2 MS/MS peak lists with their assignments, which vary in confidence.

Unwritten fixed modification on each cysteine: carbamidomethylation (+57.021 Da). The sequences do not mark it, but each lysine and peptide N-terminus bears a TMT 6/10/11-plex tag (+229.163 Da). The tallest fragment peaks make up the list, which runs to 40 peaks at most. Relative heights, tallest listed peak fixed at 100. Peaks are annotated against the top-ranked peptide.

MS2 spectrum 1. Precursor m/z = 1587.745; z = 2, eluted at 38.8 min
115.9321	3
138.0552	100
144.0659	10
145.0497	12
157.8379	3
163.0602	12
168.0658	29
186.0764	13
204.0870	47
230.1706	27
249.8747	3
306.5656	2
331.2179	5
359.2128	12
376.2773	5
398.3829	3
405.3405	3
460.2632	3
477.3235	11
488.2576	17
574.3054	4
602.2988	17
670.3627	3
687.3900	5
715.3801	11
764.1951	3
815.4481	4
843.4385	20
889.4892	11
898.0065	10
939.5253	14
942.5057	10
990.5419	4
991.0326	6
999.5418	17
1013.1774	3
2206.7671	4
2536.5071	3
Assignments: 376.2773 (y1); 477.3235 (y2); 359.2128 (b1); 488.2576 (b2); 602.2988 (b3); 715.3801 (b4); 843.4385 (b5); 942.5057 (b6); 331.2179 (a1); 460.2632 (a2); 574.3054 (a3); 687.3900 (a4); 815.4481 (a5); 138.0552 (ox HexNAc fragment); 144.0659 (ox HexNAc fragment); 168.0658 (ox HexNAc-2H2O); 186.0764 (ox HexNAc-H2O); 204.0870 (ox HexNAc); 898.0065 (Y0^2); 999.5418 (Y1^2); 230.1706 (cleaved tag)
Best hit: EENLQVYN(HexNAc2Hex6)VTK at M+1 0.90

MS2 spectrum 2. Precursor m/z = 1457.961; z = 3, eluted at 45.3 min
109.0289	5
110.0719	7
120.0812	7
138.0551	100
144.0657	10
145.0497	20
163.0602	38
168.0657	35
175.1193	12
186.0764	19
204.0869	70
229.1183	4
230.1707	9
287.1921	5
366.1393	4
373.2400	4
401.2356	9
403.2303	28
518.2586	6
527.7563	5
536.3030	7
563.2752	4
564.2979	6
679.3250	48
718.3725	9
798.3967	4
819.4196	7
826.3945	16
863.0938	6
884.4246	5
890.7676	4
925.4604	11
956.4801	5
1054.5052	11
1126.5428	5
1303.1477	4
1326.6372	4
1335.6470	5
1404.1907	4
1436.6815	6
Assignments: none
Best hit: unassigned

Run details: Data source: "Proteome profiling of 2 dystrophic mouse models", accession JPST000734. Sample organism: Mus musculus. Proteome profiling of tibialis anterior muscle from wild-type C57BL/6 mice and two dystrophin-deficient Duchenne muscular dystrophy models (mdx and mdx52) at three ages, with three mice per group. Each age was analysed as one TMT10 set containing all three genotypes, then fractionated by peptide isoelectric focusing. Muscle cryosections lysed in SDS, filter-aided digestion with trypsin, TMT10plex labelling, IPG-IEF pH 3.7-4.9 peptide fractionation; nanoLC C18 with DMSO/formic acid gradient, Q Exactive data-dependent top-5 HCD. The peptides come from proteins digested with trypsin. Spectra from Q Exactive, fragmentation method HCD.